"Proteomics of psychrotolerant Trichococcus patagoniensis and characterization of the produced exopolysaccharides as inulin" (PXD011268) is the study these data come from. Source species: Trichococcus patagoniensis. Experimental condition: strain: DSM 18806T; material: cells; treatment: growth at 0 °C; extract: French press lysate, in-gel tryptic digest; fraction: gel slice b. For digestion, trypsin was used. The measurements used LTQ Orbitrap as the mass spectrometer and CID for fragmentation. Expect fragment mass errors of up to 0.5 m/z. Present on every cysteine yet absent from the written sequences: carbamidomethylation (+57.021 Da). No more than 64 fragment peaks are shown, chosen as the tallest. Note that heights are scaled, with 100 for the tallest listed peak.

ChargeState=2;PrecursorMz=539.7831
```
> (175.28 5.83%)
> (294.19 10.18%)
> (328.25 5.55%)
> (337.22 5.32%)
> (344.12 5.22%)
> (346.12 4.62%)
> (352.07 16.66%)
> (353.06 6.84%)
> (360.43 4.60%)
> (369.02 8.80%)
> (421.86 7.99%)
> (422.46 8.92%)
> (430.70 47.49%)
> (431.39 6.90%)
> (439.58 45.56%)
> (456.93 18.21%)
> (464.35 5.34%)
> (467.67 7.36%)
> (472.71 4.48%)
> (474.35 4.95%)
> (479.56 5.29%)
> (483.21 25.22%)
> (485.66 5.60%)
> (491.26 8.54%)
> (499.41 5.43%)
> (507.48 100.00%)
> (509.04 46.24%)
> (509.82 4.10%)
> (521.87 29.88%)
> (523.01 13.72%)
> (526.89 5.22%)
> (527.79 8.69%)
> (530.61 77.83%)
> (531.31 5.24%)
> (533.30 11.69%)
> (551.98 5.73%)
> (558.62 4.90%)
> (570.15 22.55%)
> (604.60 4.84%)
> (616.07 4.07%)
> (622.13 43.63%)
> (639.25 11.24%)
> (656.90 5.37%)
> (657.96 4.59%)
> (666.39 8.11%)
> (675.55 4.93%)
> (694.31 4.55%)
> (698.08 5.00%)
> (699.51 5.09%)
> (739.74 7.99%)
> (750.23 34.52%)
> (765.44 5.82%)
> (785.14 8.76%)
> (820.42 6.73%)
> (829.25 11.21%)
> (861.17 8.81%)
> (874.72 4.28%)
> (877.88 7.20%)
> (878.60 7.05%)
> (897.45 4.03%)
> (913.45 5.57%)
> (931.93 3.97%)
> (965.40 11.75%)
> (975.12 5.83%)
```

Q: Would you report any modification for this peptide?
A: Yes, report oxidation on M8.

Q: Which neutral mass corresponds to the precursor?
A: 1077.552 Da, the result of (m/z minus 1.00728) times 2.

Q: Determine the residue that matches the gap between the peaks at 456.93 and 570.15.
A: A gap of 113.22 fits leucine or isoleucine (L/I), residue mass 113.08.

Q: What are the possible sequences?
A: ISQQLSQM(ox)K
Confidence in the match: secure

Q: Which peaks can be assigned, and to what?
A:
- 294.19: y2
- 421.86: y3
- 430.70: y7-H2O^2
- 439.58: y7^2
- 456.93: b4
- 483.21: y8^2
- 509.04: y4
- 530.61: p-H2O^2
- 570.15: b5
- 622.13: y5
- 639.25: b6-H2O
- 750.23: y6
- 785.14: b7
- 861.17: y7-NH3
- 965.40: y8

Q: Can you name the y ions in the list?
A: y2, y3, y4, y5, y6, y7 and y8.

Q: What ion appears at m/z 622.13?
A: At m/z 622.13: y5, corresponding to the last 5 residues (LSQMK), charge 1+.

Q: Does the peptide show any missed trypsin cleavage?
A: None present.

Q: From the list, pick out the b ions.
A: b4, b5 and b7.